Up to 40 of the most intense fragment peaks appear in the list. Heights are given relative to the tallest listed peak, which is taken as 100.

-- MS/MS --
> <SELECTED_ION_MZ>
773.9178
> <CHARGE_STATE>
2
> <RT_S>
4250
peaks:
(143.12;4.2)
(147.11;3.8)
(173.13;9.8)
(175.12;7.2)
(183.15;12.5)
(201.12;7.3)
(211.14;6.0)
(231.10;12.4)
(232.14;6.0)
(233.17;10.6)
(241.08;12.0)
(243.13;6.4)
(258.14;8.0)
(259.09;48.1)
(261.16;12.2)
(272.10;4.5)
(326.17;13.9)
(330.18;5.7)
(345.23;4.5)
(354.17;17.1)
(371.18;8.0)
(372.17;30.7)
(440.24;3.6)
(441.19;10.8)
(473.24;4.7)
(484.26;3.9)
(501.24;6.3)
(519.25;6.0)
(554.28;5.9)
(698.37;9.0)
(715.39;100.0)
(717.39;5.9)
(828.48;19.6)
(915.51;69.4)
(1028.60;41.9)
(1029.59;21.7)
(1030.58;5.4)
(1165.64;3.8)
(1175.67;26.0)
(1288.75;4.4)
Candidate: EELFLSIPC(+71.04)VLGR
Reliability: 70%
Fragment assignments:
175.12	y1 +R
232.14	y2 +G
345.23	y3 +L
715.39	y6 +PC(+71.04)V
828.48	y7 +I
915.51	y8 +S
1028.60	y9 +L
1175.67	y10 +F
1288.75	y11 +L
259.09	b2 +EE
372.17	b3 +L
519.25	b4 +F
698.37	y6-17
241.08	b2-18
354.17	b3-18
501.24	b4-18
231.10	a2
173.13	LS-28 internal
183.15	IP-28 internal
201.12	LS internal
211.14	IP internal
233.17	LF-28 internal
261.16	LF internal
371.18	PC(+71.04)V internal

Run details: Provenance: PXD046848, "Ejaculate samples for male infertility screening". Sample: Homo sapiens. The study compares the proteome of whole ejaculate with the proteomes of seminal plasma and spermatozoa separated from the same ejaculate. The aim is to judge whether ejaculate can serve as a simple specimen for protein markers of male fertility. Semen came from three healthy normozoospermic fertile donors; each fraction was measured by label-free shotgun proteomics with technical replicate injections. enzyme=trypsin. For these measurements the instrument was Q Exactive HF.